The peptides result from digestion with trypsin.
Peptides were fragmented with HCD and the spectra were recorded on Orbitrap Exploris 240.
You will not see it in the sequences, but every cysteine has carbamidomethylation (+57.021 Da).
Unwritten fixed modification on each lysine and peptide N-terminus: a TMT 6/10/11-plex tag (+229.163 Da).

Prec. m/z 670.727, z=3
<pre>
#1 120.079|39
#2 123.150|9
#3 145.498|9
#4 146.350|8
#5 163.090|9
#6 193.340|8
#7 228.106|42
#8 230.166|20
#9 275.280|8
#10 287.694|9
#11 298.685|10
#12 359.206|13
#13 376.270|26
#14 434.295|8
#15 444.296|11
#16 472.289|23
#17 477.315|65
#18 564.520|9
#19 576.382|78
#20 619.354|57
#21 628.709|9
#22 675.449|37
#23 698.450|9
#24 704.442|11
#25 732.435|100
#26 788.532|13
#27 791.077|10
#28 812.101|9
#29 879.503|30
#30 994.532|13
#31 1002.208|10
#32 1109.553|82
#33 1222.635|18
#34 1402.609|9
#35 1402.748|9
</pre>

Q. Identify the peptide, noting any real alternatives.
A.
1) EIFLFN[Deamidated]DLLVVTK (prob. 99%)

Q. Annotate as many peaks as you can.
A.
120.079: imm F
230.166: whole tag
359.206: b(1)+
376.270: y(1)+
444.296: a(2)+
472.289: b(2)+
477.315: y(2)+
576.382: y(3)+
619.354: b(3)+
675.449: y(4)+
704.442: a(4)+
732.435: b(4)+
788.532: y(5)+
879.503: b(5)+
994.532: b(6)+
1109.553: b(7)+
1222.635: b(8)+